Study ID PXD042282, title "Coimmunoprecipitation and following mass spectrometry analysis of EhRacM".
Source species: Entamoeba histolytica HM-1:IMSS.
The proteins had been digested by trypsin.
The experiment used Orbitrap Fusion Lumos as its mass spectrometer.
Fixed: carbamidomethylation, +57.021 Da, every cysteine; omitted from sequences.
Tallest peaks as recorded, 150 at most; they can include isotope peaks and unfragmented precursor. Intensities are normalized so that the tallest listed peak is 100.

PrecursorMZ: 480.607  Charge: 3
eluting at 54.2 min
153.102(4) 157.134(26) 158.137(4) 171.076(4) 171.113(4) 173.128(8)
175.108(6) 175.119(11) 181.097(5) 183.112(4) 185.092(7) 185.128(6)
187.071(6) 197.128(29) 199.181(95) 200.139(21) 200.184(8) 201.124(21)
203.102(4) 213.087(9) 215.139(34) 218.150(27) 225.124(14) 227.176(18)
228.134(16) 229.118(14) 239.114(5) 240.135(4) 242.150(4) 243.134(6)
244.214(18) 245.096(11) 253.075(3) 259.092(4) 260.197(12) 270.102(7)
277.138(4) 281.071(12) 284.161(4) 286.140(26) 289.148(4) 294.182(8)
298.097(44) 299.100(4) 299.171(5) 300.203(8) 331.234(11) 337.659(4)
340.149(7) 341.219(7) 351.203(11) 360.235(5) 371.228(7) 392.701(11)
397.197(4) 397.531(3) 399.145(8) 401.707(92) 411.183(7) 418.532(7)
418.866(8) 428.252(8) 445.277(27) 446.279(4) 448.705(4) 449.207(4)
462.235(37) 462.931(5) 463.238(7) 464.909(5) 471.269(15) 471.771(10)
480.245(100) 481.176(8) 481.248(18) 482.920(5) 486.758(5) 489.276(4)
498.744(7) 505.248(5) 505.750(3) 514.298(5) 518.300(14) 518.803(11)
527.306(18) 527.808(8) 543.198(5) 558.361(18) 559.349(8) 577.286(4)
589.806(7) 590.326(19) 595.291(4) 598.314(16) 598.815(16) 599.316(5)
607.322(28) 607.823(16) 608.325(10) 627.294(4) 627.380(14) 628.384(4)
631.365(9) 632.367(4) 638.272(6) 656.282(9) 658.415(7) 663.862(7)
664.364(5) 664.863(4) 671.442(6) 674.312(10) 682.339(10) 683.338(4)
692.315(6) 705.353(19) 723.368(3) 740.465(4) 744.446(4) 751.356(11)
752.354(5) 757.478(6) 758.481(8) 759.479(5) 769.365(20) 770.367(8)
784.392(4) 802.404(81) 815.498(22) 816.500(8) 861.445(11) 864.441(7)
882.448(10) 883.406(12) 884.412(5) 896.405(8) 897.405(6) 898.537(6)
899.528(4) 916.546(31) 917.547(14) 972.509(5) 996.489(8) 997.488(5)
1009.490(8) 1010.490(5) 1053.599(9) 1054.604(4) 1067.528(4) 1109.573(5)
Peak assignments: 199.181 a2, 200.139 y2-H2O, 200.184 a2 M+1, 201.124 y2-NH3, 218.150 y2, 227.176 b2, 299.171 int NLA, 331.234 y3, 341.219 int LIN, 371.228 y7-NH3^2, 399.145 int CHT, 411.183 int ICH, 428.252 y4-NH3, 445.277 y4, 446.279 y4 M+1, 518.300 y10-H2O^2, 518.803 y10-H2O^2 M+1, 527.306 y10^2, 527.808 y10^2 M+1, 558.361 y5, 598.314 y11-H2O^2, 598.815 y11-H2O^2 M+1, 599.316 y11-H2O^2 M+2, 607.322 y11^2, 607.823 y11^2 M+1, 608.325 y11^2 M+2, 663.862 y12^2, 664.364 y12^2 M+1, 664.863 y12^2 M+2, 671.442 y6, 682.339 b6, 683.338 b6 M+1, 740.465 y7-H2O, 751.356 b7-H2O, 752.354 b7-H2O M+1, 758.481 y7, 759.479 y7 M+1, 769.365 b7, 770.367 b7 M+1, 815.498 y8, 816.500 y8 M+1, 864.441 b8-H2O, 882.448 b8, 898.537 y9-H2O, 899.528 y9-NH3, 916.546 y9, 917.547 y9 M+1, 1053.599 y10, 1054.604 y10 M+1, 1109.573 b10
First choice: LICHTGSLINLAK 0.99
Cleavages seen: 11 of 12 | Protein's organism: Entamoeba histolytica
Another precursor seems to contribute: EIDLGIPDTEGRK, charge 3, m/z 481.59; its peaks: 243.134 b2, 360.235 y3, 489.276 y4, 590.326 y5, 705.353 y6, 802.404 y7, 972.509 y9